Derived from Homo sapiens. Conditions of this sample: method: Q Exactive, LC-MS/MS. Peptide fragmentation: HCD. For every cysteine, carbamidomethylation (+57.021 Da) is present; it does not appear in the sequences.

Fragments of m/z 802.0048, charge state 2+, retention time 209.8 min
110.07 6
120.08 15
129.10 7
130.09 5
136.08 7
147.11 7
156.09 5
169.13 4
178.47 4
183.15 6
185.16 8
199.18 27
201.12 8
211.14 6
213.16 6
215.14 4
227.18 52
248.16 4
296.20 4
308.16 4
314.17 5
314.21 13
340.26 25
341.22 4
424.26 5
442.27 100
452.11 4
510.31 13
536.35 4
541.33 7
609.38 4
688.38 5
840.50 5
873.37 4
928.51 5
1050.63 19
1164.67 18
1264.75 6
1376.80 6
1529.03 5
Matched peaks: 129.10: y1-H2O, 130.09: y1-NH3, 147.11: y1, 183.15: int(PI-CO), 185.16: int(LV-CO), 199.18: a2, 211.14: int(PI), 213.16: int(LV), 227.18: b2, 248.16: y2, 340.26: b3, 424.26: y4-H2O, 442.27: y4, 510.31: int(PIWL), 536.35: b5-NH3, 541.33: y5, 609.38: int(PIWLV), 840.50: y7, 1050.63: y9, 1164.67: y10
Hits:
1. LLLVNPIWLVPPTK (near certain)
Chemical formula: C80H131N17O17
Mass error: +2.6 ppm
Protein match: Chloride channel CLIC-like protein 1 (CLCC1, Q96S66)
Position in protein: 285-298
Taxon: Homo sapiens